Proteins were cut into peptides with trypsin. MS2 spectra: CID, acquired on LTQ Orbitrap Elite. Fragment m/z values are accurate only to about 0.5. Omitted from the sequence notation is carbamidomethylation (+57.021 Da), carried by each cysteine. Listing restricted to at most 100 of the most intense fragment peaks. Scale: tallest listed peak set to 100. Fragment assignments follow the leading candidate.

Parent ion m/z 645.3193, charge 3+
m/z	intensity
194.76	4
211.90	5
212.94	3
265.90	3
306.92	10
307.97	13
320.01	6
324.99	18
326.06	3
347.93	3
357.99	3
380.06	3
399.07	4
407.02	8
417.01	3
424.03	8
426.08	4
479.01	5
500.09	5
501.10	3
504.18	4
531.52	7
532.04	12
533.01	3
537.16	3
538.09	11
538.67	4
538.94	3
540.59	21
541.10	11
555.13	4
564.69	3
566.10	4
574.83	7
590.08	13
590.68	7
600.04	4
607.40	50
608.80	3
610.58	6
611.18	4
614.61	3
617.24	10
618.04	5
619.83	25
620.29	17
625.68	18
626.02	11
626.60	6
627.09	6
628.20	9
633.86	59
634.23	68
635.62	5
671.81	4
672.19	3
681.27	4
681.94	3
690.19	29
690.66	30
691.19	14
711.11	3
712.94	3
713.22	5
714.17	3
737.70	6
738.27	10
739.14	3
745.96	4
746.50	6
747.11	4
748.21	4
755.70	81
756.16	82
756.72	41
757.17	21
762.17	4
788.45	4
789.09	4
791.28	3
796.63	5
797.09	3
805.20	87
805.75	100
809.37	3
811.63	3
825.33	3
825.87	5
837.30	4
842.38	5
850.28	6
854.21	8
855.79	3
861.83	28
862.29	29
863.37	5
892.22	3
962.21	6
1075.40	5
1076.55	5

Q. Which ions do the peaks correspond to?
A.
  540.59 y10++
  590.08 y11++
  625.68 y12++
  690.66 y13++
  756.16 y14++
  805.75 y15++
  862.29 y16++
  607.40 y17+++
  324.99 b3+
  424.03 b4+
  738.27 b7-NH3+
  739.14 b7-NH3+ 13C

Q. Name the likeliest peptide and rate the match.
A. NPIVMEAVTEHFAGSGFK - 99%

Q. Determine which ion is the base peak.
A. mz=805.75; ion=y15++; description=the last 15 residues (VMEAVTEHFAGSGFK), charge 2+

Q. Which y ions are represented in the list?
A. y10, y11, y12, y13, y14, y15, y16 and y17.

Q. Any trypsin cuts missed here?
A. No, none.